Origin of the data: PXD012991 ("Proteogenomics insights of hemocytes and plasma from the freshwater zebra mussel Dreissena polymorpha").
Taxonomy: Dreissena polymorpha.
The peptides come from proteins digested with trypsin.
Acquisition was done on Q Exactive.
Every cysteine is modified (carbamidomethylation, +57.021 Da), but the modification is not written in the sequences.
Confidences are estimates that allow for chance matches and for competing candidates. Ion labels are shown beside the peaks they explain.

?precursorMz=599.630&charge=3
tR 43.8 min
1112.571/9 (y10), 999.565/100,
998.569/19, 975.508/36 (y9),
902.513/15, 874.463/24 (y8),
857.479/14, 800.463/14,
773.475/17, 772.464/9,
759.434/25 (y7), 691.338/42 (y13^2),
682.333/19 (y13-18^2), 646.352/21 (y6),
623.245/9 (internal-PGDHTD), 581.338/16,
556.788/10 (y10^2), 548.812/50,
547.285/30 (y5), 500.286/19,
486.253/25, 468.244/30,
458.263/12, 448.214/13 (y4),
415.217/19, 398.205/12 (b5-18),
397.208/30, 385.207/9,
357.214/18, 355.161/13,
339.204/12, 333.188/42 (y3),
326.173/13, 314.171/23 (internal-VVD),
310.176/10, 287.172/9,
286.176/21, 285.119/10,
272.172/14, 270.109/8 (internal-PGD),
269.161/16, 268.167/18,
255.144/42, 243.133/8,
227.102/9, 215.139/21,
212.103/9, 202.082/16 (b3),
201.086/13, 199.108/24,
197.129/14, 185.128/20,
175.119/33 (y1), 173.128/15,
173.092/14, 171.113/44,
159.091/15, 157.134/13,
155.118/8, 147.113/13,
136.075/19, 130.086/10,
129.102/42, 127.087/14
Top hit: GGSLTPGDHTDLVVDSAR [confident]
Mods: none
Monoisotopic mass: 1795.8701 Da
Explained intensity: 29%
Residues whose order the peaks leave open: G1-S3, L4-T5, P6-D8, S16-A17